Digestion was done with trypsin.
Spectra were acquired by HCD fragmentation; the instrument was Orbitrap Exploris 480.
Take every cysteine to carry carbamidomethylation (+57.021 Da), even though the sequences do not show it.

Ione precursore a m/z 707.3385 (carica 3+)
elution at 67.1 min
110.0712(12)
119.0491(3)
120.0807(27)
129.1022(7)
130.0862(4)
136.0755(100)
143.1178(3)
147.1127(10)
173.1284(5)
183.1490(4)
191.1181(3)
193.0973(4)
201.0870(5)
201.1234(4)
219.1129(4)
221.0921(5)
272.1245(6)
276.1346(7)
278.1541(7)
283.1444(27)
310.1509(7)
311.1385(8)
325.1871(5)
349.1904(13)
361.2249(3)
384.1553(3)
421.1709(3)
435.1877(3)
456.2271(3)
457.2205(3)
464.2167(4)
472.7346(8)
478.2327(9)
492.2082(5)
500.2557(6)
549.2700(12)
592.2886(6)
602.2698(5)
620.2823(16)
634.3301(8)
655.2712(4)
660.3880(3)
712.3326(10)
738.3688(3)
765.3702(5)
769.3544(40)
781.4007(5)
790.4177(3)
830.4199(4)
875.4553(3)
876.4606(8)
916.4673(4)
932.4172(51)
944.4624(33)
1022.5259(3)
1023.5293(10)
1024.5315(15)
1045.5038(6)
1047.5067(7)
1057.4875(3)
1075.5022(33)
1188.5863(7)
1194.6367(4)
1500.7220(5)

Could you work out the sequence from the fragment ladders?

Precursor neutral mass is 2118.994 Da (m/z 707.3385, charge state 3+).

Stepping through the y ions from the C-terminus, beginning from water plus a proton (19.018):
y1 147.1127: +128.0949 = K
y2 278.1541: +131.0414 = M
y3 349.1904: +71.0363 = A
y4 478.2327: +129.0423 = E
y5 549.2700: +71.0373 = A
y6 712.3326: +163.0626 = Y
y7 769.3544: +57.0218 = G
y8 932.4172: +163.0628 = Y
y9 1045.5038: +113.0866 = L/I
y 1500.7220: +455.2182 = an unread stretch
Spacing between the final y ion and MH+: 619.28 = an unread stretch

b ladder, starting at 1.007 for a proton, read from the N-terminus:
b2 311.1385: +310.1312 = maybe F + Y; order not shown
b 620.2823: +309.1438 = an unread stretch
b 830.4199: +210.1376 = maybe L/I + P; order not shown
b 944.4624: +114.0425 = N
b 1075.5022: +131.0398 = M
b 1188.5863: +113.0841 = L/I

Reading, N- to C-terminus: [gap 310.1312][gap 309.1438][gap 210.1376]NMLYGYAEAMK (unresolved stretches are given as masses). L = Leu or Ile.

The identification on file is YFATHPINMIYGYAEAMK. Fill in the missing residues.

- YF: calculated 310.132, observed 310.1312
- ATH: calculated 309.144, observed 309.1438
- PI: calculated 210.137, observed 210.1376
The peptide's calculated mass is 2118.991 Da.

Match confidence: firm
Marked peaks:
Imm-H	110.0712
Imm-F	120.0807
y1-H2O	129.1022
y1-NH3	130.0862
Imm-Y	136.0755
y1	147.1127
internal-FA-CO	191.1181
internal-YG-CO	193.0973
internal-AE	201.0870
internal-FA	219.1129
internal-YG	221.0921
internal-AEA	272.1245
y2	278.1541
a2	283.1444
internal-ATH	310.1509
b2	311.1385
internal-PIN	325.1871
y3	349.1904
internal-YGY	384.1553
internal-GYAE	421.1709
internal-YAEA	435.1877
internal-PINM	456.2271
internal-FATH	457.2205
b8-NH3^2+	464.2167
b8^2+	472.7346
y4	478.2327
y5	549.2700
a5	592.2886
b5-H2O	602.2698
b5	620.2823
y6	712.3326
y7	769.3544
b7	830.4199
a8	916.4673
y8	932.4172
b8	944.4624
y9	1045.5038
a9	1047.5067
b9-H2O	1057.4875
b9	1075.5022
b10	1188.5863
y13	1500.7220